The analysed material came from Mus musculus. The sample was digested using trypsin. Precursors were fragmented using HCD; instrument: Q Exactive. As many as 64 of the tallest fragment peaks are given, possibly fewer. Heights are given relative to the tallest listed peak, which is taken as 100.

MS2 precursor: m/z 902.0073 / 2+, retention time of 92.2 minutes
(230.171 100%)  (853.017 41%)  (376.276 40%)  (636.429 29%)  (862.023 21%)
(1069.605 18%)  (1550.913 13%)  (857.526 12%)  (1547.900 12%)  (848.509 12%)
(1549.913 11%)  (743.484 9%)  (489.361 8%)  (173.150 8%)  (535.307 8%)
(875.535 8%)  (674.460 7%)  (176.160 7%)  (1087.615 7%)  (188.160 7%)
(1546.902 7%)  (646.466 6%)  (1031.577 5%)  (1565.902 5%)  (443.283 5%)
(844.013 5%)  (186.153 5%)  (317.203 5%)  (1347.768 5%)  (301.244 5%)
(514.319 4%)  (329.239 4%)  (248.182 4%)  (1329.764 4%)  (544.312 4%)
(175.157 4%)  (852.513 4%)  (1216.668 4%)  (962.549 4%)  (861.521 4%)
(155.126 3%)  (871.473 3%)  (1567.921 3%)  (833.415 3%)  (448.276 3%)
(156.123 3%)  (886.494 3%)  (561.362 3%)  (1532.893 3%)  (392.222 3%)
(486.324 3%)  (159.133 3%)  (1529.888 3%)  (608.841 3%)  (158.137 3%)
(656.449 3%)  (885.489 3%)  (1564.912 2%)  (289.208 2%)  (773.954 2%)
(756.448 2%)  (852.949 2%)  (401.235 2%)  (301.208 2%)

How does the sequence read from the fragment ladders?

Since the precursor at m/z 902.0073 has charge 2+, its neutral mass is 1802.000 Da.

For the y series, read from the C-terminus and start from water plus a proton (19.018):
y1 376.276: +357.258 = K(+229.16)
y2 489.361: +113.085 = L/I
y3 636.429: +147.068 = F
y5 848.509: +212.080 = a gap that could be D + P
y6 962.549: +114.040 = N
From the final y ion to the full peptide (MH+): 840.46 = an unassigned stretch

b ladder, read from the N-terminal end, beginning with a proton (1.007):
b1 317.203: +316.196 = S with the terminal +229.16
b2 674.460: +357.257 = K(+229.16)

Given the precursor mass, the b ion at 674.460 and the y ion at 962.549 break bonds that are 167.01 apart: S(+79.97)

Partial sequence: (tmt)-SK(tmt)S(ph)N[212.080]FLK(tmt). Mass does not tell L from I, so L stands for either.

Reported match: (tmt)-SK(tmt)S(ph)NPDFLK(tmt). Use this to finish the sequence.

- PD: calculated 212.080, observed 212.080
The whole peptide comes to 1801.995 Da, against 1802.000 measured.

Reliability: very strong, 99%
Annotated peaks: 376.28 -> y1, 489.36 -> y2, 636.43 -> y3, 848.51 -> y5, 962.55 -> y6, 317.20 -> b1, 674.46 -> b2, 1031.58 -> y7-H3PO4, 656.45 -> b2-H2O, 743.48 -> b3-H3PO4, 857.53 -> b4-H3PO4, 1069.61 -> b6-H3PO4, 535.31 -> b6-H3PO4++, 1216.67 -> b7-H3PO4, 608.84 -> b7-H3PO4++, 1329.76 -> b8-H3PO4, 289.21 -> a1, 646.47 -> a2, 853.02 -> prec-H3PO4++, 230.17 -> cleaved tag